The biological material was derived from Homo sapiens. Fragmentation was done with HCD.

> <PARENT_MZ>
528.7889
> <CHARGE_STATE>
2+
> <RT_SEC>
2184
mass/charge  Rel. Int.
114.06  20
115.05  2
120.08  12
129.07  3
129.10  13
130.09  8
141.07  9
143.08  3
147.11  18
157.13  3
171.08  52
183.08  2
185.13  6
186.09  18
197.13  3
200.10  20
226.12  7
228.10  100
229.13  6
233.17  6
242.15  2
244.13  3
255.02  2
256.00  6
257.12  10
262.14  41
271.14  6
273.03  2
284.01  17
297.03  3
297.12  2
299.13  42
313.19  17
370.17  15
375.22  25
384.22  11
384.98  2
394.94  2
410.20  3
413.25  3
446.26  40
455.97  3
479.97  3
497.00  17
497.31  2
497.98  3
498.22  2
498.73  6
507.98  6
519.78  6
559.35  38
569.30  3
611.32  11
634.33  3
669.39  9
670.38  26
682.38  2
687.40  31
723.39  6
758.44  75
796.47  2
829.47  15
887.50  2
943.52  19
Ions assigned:
| m/z | ion |
|---|---|
| 114.06 | b1 |
| 115.05 | int GG |
| 129.07 | int GA |
| 129.10 | y1-H2O |
| 130.09 | y1-NH3 |
| 143.08 | a2 |
| 147.11 | y1 |
| 157.13 | int LA-CO |
| 171.08 | b2 |
| 185.13 | int LA |
| 186.09 | int GGA |
| 200.10 | a3 |
| 228.10 | b3 |
| 242.15 | int QL |
| 244.13 | y2-H2O |
| 257.12 | int GGAA |
| 262.14 | y2 |
| 271.14 | a4 |
| 299.13 | b4 |
| 313.19 | int AQL |
| 370.17 | b5 |
| 375.22 | y3 |
| 384.22 | int AAQL |
| 446.26 | y4 |
| 519.78 | precursor-H2O 2+ |
| 559.35 | y5 |
| 611.32 | b7 |
| 669.39 | y6-H2O |
| 670.38 | y6-NH3 |
| 687.40 | y6 |
| 758.44 | y7 |
| 829.47 | y8 |
| 943.52 | y10 |
Proposed sequence: (+42.01)-AGGAAQLALDK, 99%
Modifications: acetylation on the N-terminus; Intensity explained: 83%; Protein: Very long-chain specific acyl-CoA dehydrogenase, mitochondrial (ACADVL, P49748); Protein's organism: Homo sapiens; Measured neutral mass: 1055.563 Da; Stretches of unproven order: none